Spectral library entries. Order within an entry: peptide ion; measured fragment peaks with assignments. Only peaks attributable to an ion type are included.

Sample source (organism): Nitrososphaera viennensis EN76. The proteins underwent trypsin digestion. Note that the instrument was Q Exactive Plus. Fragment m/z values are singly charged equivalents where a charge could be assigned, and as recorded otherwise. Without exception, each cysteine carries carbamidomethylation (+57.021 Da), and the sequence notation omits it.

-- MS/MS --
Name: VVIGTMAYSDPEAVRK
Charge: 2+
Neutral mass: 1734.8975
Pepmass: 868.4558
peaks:
(129.102,4) = y1-H2O
(171.149,37) = a2
(199.144,43) = b2
(254.149,5) = internal-IGT-H2O
(272.160,7) = internal-IGT
(303.213,3) = y2
(304.131,3) = internal-TMA
(312.229,2) = b3
(371.228,2) = internal-VIGT
(452.286,3) = b5-H2O
(473.323,2) = y4
(583.326,2) = b6-H2O
(601.337,2) = b6
(633.816,2) = y11++
(672.377,3) = b7
(699.414,100) = y6
(814.440,6) = y7
(901.476,21) = y8
(1064.533,50) = y9
(1135.574,51) = y10
(1266.614,29) = y11
(1367.661,9) = y12
(1424.682,45) = y13
(1537.770,34) = y14
Confidence in the match: 0.99

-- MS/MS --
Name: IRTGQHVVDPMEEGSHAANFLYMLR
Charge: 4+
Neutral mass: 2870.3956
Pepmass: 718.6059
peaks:
(253.165,2) = b2-NH3
(358.146,1) = internal-PME
(446.261,8) = b8++
(556.320,22) = b5
(582.304,7) = y4
(622.627,3) = y16+++
(665.383,37) = a6
(693.378,100) = b6
(764.450,12) = a7
(792.445,36) = b7
(810.381,1) = b15-NH3++
(819.392,8) = y14++
(842.449,5) = y6
(924.931,3) = y16-NH3++
(933.446,37) = y16++
(956.502,10) = y7
(982.428,2) = y17-NH3++
(1006.541,29) = b9
(1027.535,26) = y8
(1098.584,18) = y9
(1235.646,48) = y10
(1379.697,6) = y12
(1637.793,2) = y14
(1980.897,17) = y17
(2079.961,16) = y18
Confidence in the match: 0.99

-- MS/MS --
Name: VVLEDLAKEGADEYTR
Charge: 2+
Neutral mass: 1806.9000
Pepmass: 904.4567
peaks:
(171.150,27) = a2
(199.144,100) = b2
(312.228,19) = b3
(358.161,24) = internal-LED
(568.274,34) = y4
(811.356,94) = y7
(940.399,71) = y8
(1068.503,48) = y9
(1139.534,46) = y10
(1367.639,13) = y12
(1496.669,22) = y13
Confidence in the match: 0.99